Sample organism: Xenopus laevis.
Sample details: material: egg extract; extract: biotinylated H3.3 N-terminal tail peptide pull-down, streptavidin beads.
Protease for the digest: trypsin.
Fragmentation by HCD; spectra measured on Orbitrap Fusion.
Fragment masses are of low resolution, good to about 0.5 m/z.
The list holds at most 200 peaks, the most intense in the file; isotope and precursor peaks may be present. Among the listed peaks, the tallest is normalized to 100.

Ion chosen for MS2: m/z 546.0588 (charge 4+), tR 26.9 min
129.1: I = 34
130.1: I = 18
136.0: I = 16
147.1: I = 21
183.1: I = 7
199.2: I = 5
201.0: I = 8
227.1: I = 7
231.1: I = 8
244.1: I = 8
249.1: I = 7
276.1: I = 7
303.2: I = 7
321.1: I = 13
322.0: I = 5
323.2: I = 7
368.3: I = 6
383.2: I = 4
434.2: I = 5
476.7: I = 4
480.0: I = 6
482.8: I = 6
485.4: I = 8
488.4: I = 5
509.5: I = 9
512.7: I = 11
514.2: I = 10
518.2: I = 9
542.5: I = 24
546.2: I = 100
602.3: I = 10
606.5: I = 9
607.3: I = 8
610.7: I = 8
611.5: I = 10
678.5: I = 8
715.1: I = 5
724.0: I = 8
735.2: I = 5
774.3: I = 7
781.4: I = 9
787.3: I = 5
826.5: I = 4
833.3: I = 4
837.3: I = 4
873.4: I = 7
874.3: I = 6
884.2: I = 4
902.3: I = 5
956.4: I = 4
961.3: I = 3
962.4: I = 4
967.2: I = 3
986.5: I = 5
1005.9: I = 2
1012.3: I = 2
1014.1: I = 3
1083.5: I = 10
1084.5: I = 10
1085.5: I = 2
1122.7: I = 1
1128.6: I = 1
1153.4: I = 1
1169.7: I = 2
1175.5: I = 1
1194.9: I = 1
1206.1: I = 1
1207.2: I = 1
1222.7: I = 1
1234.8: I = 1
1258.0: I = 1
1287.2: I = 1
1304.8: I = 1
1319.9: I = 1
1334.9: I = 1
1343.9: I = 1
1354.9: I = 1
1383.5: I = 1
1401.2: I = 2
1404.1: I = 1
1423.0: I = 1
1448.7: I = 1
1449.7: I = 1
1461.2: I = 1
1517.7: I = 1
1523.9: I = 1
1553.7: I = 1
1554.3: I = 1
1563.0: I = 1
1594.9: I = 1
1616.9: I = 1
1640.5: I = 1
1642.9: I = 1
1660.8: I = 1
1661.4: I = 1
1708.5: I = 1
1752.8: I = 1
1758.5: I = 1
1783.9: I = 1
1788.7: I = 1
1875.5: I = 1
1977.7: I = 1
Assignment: KHLEINPEHPIVETLRQK - 99%
Modified residues: none | Chemical formula: C97H161N29O28 | Precursor error: -0.2 ppm | Matched intensity: 30% | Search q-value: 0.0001 | Neutral mass: 2180.206 Da
Peak identities: 129.1 = y1-H2O+ | 147.1 = y1+ | 249.1 = b2-NH3+ | 323.2 = y5++ | 368.3 = b6++ | 542.5 = y9++ | 610.7 = y10++ | 715.1 = y12-H2O++ | 724.0 = y12++ | 735.2 = b6+ | 774.3 = y6+ | 781.4 = y13++ | 837.3 = y14++ | 873.4 = y7+ | 902.3 = y15++ | 961.3 = b8+ | 986.5 = y8+ | 1083.5 = y9+